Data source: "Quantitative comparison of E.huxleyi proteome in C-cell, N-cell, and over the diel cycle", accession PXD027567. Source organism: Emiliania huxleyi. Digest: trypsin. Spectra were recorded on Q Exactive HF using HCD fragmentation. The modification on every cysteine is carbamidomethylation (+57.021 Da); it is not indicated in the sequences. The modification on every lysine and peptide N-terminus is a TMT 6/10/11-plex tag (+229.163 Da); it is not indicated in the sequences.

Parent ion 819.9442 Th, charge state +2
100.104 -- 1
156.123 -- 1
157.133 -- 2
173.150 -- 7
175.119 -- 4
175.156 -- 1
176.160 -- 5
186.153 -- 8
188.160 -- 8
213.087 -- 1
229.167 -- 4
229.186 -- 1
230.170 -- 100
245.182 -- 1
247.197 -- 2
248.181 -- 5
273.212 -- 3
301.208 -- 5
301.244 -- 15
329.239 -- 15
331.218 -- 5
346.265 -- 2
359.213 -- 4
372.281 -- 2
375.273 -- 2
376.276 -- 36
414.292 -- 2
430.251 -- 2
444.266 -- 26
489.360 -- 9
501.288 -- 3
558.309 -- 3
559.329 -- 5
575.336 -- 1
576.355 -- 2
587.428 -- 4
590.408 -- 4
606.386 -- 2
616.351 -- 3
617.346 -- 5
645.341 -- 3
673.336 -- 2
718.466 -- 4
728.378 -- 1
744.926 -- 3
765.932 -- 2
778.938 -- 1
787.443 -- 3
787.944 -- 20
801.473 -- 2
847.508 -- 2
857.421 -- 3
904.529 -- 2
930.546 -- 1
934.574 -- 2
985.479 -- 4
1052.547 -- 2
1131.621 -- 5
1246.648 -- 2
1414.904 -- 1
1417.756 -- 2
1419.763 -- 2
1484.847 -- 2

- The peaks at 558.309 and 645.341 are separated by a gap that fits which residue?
  The difference is 87.032, which corresponds to serine (S), residue mass 87.032.

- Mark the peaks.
  y_1 376.276 | y_2 489.360 | y_3 590.408 | y_4 718.466 | y_5 847.508 | b_1 329.239 | b_2 444.266 | b_3 501.288 | b_4 558.309 | b_5 645.341 | y_6-CH4SO 930.546 | y_9-CH4SO 1131.621 | y_10-CH4SO 1246.648 | b_6-CH4SO 728.378 | b_7-CH4SO 857.421 | b_8-CH4SO 985.479 | a_1 301.244 | a_5 617.346 | precursor-CH4SO++ 787.944 | intact tag 230.170

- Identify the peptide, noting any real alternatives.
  {"VDGGSM(+15.99)EQTLK": "almost certain"}

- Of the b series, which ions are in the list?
  b1, b2, b3, b4 and b5.

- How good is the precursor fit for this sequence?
  Computed m/z 819.9423, giving +2.3 ppm error.

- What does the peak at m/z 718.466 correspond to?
  The ion observed at m/z 718.466 is y_4. It represents the last 4 residues (QTLK), charge 1+.

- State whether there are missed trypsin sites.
  None were missed.